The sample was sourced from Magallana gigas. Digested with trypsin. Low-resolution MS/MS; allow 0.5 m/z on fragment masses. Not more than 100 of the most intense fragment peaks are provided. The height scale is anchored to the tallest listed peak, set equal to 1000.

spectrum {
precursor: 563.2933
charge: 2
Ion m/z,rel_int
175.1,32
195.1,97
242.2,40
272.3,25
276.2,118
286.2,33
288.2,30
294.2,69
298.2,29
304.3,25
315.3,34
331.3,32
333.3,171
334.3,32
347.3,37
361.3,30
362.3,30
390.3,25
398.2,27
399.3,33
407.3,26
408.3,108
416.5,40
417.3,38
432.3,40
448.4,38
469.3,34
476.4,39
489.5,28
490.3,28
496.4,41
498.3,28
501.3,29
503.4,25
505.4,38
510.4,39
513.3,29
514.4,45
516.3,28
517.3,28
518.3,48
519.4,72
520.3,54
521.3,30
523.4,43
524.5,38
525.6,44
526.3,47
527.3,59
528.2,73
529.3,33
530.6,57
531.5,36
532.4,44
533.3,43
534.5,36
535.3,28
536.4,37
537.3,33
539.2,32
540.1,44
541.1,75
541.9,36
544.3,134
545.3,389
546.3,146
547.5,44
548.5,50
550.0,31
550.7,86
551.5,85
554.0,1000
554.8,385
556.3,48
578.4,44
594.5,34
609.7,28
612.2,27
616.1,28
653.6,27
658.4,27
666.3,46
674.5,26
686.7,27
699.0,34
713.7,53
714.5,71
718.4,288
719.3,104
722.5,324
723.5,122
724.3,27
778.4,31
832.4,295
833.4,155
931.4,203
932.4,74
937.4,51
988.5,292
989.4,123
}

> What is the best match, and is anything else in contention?
HGVNPTLMTR (0.99)

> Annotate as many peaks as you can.
175.1 y1
407.3 y3
718.4 y6
832.4 y7
931.4 y8
988.5 y9
195.1 b2
294.2 b3
408.3 b4
276.2 y2 or b3-H2O
554.0 parent-H2O(2+)
932.4 y8 13C
989.4 y9 13C

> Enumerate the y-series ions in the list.
y1, y3, y6, y7, y8 and y9.

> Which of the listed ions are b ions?
b2, b3 and b4.